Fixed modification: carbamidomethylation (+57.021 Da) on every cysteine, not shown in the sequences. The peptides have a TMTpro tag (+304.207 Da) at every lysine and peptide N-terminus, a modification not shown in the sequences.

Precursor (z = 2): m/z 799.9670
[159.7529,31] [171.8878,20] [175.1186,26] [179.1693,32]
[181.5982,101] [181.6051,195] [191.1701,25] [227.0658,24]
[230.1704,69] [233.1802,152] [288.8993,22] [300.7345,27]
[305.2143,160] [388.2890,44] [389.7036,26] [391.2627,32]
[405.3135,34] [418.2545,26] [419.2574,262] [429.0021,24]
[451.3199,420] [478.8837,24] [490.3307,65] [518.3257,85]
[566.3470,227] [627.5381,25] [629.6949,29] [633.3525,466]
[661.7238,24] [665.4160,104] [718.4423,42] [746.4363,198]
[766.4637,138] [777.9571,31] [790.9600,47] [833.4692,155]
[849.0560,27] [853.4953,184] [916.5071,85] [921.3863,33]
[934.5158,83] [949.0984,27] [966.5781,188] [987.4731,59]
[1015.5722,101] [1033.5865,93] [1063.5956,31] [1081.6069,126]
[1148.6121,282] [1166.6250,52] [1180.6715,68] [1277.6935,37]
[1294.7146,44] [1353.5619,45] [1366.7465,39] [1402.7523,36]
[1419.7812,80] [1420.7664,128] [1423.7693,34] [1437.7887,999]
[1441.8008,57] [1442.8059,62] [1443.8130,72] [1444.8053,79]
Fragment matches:
y1 +K	451.3199
y2 +D	566.3470
y3 +V	665.4160
y4 +T	766.4637
y5 +S	853.4953
y6 +L	966.5781
y7 +D	1081.6069
y8 +V	1180.6715
b1 +N	419.2574
b2 +V	518.3257
b3 +D	633.3525
b4 +L	746.4363
b5 +S	833.4692
b6 +T	934.5158
b7 +V	1033.5865
b8 +D	1148.6121
y7-H2O	1063.5956
b6-H2O	916.5071
b7-H2O	1015.5722
a1	391.2627
a2	490.3307
a4	718.4423
precursor-H2O++	790.9600
tag ion	305.2143
Suggested sequence: NVDLSTVDK (99%)
Monoisotopic mass: 1597.9172 Da
Explained intensity: 55%
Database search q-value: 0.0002
Taxon: Mus musculus
Neutral mass: 1597.919 Da
Termini: one end was not made by the enzyme

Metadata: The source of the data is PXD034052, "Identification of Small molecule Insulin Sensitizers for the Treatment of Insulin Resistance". The sample originates from Mus musculus. Sample conditions: multiplex: pooled TMTpro-16plex channels of mixed experimental conditions. For digestion, trypsin was used. MS/MS on Orbitrap Eclipse, fragmentation by HCD.